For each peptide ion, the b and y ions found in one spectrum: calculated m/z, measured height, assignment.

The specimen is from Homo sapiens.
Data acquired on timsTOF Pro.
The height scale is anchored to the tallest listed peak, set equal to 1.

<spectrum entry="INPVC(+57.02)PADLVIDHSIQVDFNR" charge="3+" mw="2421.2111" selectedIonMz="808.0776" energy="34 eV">
<mass_to_charge>325.187 424.255 436.230 551.257 584.286 672.339 778.384 871.447 891.468 919.973 999.989 1049.523 1098.049 1230.586 1343.670 1442.739</mass_to_charge>
<intensity>0.84 0.93 0.53 0.43 0.42 0.65 0.83 0.85 0.48 0.85 1.00 0.64 0.82 0.90 0.66 0.25</intensity>
<ion>"b3+" "b4+" "y3+" "y4+" "b5+" "y11++" "y6+" "y15++" "y7+" "y16++" "y17++" "y18++" "y19++" "y10+" "y11+" "y12+"</ion>
</spectrum>

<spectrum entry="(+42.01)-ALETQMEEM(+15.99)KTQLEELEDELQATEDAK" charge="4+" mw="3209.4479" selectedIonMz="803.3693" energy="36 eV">
<mass_to_charge>333.177 381.685 462.219 560.262 563.267 634.304 716.328 762.363 875.447 1103.990 1119.516 1249.544 1313.591 1324.601</mass_to_charge>
<intensity>0.70 0.45 0.39 0.34 0.73 1.00 0.58 0.66 0.13 0.50 0.37 0.16 0.38 0.36</intensity>
<ion>"y3+" "y7++" "y4+" "y10++" "y5+" "y6+" "b6+" "y7+" "y8+" "b18++" "y10+" "b10+" "y22++" "b22++"</ion>
</spectrum>

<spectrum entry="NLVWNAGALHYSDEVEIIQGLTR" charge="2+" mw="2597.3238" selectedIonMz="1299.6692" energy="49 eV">
<mass_to_charge>698.362 800.499 939.505 1028.610 1239.627</mass_to_charge>
<intensity>0.65 0.62 0.75 0.85 1.00</intensity>
<ion>"b6+" "y7+" "b9+" "y9+" "b11+"</ion>
</spectrum>

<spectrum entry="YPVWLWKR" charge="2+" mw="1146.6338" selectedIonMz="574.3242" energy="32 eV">
<mass_to_charge>261.123 546.271 659.355 788.457 887.525 984.578</mass_to_charge>
<intensity>0.38 0.67 1.00 0.25 0.14 0.42</intensity>
<ion>"b2+" "b4+" "b5+" "y5+" "y6+" "y7+"</ion>
</spectrum>

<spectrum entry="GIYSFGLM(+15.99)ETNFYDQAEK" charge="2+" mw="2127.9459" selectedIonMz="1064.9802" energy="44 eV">
<mass_to_charge>276.155 334.176 347.193 421.208 590.278 753.341 885.417 900.410 1014.453 1014.460 1115.500 1115.508 1244.543 1376.619</mass_to_charge>
<intensity>0.89 0.41 0.60 0.79 1.00 0.65 0.96 0.96 0.47 0.78 0.96 0.99 0.60 0.49</intensity>
<ion>"y2+" "b3+" "y3+" "b4+" "y5+" "y6+" "b8+" "y7+" "y8+" "b9+" "y9+" "b10+" "y10+" "b12+"</ion>
</spectrum>

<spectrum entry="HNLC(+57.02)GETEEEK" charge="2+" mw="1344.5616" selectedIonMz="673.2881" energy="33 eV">
<mass_to_charge>365.193 582.245 635.288 711.288 821.352 941.378 981.383 1070.421 1094.467 1199.463 1208.510</mass_to_charge>
<intensity>0.63 0.65 0.49 0.20 0.35 0.47 0.43 0.65 1.00 0.37 0.60</intensity>
<ion>"b3+" "b5+" "y5+" "b6+" "y7+" "b8+" "y8+" "b9+" "y9+" "b10+" "y10+"</ion>
</spectrum>

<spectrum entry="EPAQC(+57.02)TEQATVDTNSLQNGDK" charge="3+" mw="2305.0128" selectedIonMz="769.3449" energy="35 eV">
<mass_to_charge>319.161 426.198 586.229 687.277 816.319 944.378 1116.463</mass_to_charge>
<intensity>0.87 0.80 0.68 0.47 0.61 1.00 0.54</intensity>
<ion>"y3+" "b4+" "b5+" "b6+" "b7+" "b8+" "b10+"</ion>
</spectrum>

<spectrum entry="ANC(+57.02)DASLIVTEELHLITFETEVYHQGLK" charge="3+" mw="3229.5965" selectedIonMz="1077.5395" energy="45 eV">
<mass_to_charge>346.118 461.145 532.182 619.214 732.298 777.367 844.468 845.382 1074.558 1193.618 1203.600 1250.160 1306.702</mass_to_charge>
<intensity>0.53 0.61 0.32 0.57 0.47 0.56 0.47 0.66 0.26 0.40 0.19 1.00 0.14</intensity>
<ion>"b3+" "b4+" "b5+" "b6+" "b7+" "b14++" "y7+" "b8+" "y9+" "y20++" "y10+" "y21++" "y22++"</ion>
</spectrum>

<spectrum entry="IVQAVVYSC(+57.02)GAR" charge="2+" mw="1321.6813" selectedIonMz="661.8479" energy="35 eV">
<mass_to_charge>341.218 412.255 463.208 511.324 550.240 713.304 812.372 911.440 982.477 1077.540 1110.536 1209.604</mass_to_charge>
<intensity>0.15 0.21 0.21 0.16 0.13 0.73 1.00 0.30 0.53 0.08 0.44 0.18</intensity>
<ion>"b3+" "b4+" "y4+" "b5+" "y5+" "y6+" "y7+" "y8+" "y9+" "b10+" "y10+" "y11+"</ion>
</spectrum>

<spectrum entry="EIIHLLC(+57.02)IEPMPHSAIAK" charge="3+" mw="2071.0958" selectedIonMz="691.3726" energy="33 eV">
<mass_to_charge>243.134 362.211 440.241 476.258 493.277 606.361 609.831 626.362 719.445 723.415 854.455 951.508 1080.551 1121.602 1349.696</mass_to_charge>
<intensity>0.44 0.60 0.65 1.00 0.73 0.59 0.52 0.30 0.63 0.36 0.27 0.15 0.17 0.23 0.24</intensity>
<ion>"b2+" "y7++" "b7++" "y9++" "b4+" "b5+" "b10++" "y6+" "b6+" "y7+" "y8+" "y9+" "y10+" "b9+" "b11+"</ion>
</spectrum>

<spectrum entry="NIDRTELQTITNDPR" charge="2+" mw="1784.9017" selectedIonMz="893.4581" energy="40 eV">
<mass_to_charge>272.172 816.421 842.437 970.495 1399.718 1514.745</mass_to_charge>
<intensity>0.65 0.40 0.45 0.87 1.00 0.73</intensity>
<ion>"y2+" "y7+" "b7+" "b8+" "b12+" "b13+"</ion>
</spectrum>

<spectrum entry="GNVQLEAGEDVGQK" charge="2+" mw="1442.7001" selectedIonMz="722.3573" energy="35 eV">
<mass_to_charge>399.199 512.283 546.288 675.331 732.352 803.389 932.432 1045.516 1173.575</mass_to_charge>
<intensity>0.41 1.00 0.51 0.71 0.27 0.46 0.09 0.29 0.23</intensity>
<ion>"b4+" "b5+" "y5+" "y6+" "y7+" "y8+" "y9+" "y10+" "y11+"</ion>
</spectrum>